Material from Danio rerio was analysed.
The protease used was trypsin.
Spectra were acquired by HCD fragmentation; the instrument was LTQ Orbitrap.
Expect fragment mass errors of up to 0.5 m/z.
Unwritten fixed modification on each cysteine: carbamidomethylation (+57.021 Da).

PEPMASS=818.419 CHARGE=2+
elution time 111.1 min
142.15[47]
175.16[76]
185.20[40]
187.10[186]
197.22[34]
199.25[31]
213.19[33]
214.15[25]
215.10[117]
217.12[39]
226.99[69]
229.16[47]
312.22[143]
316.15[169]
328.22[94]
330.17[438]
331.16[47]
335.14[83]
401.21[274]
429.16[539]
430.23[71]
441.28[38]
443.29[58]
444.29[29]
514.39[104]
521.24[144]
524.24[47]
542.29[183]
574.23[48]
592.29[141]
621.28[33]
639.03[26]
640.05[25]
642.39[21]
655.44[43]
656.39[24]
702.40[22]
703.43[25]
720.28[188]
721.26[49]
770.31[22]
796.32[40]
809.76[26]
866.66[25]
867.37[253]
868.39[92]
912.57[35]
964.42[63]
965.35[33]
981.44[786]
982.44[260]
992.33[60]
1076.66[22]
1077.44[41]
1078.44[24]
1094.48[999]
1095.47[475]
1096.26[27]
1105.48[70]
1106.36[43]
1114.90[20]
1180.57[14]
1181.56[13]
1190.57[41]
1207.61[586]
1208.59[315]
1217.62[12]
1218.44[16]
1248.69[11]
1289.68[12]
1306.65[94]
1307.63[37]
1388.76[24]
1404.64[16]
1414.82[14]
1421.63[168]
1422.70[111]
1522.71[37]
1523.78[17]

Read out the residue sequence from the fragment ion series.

The 2+ precursor ion, m/z 818.419, has neutral mass 1634.823 Da.

Here is the y series, read from the C-terminus and starting from water plus a proton (19.018):
y1 175.16: +156.14 = R
y2 335.14: +159.98 = C(+57.02)
y3 521.24: +186.10 = W
y4 592.29: +71.05 = A
y5 720.28: +127.99 = K/Q
y6 867.37: +147.09 = F
y7 981.44: +114.07 = N
y8 1094.48: +113.04 = L/I
y9 1207.61: +113.13 = L/I
y10 1306.65: +99.04 = V
y11 1421.63: +114.98 = D
y12 1522.71: +101.08 = T
Interval from the last y ion to the full peptide (MH+): 113.12 = L/I

b ladder as read from the N-terminus, with a proton (1.007) as the base:
b2 215.10: +214.09 = maybe D + V, or L/I + T; order not shown
b3 330.17: +115.07 = D
b4 429.16: +98.99 = V
b5 542.29: +113.13 = L/I
b6 655.44: +113.15 = L/I

Sequence matched: ITDVIINFQAWCR (theoretical mass 1634.824 Da). The mass differences alone cannot distinguish L from I or K from Q.

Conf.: confident, 99%
Explained peaks:
175.16: y1
187.10: a2
197.22: b2-H2O
215.10: b2
312.22: b3-H2O
330.17: b3
335.14: y2
401.21: a4
429.16: b4
430.23: b4 13C
514.39: a5
521.24: y3
524.24: b5-H2O
542.29: b5
574.23: y4-H2O
592.29: y4
655.44: b6
656.39: b6 13C
720.28: y5
721.26: y5 13C
867.37: y6
868.39: y6 13C
964.42: y7-NH3
965.35: y7-NH3 13C
981.44: y7
982.44: y7 13C
1077.44: y8-NH3
1078.44: y8-NH3 13C
1094.48: y8
1095.47: y8 13C
1190.57: y9-NH3
1207.61: y9
1208.59: y9 13C
1306.65: y10
1307.63: y10 13C
1404.64: y11-NH3
1421.63: y11
1422.70: y11 13C
1522.71: y12
1523.78: y12 13C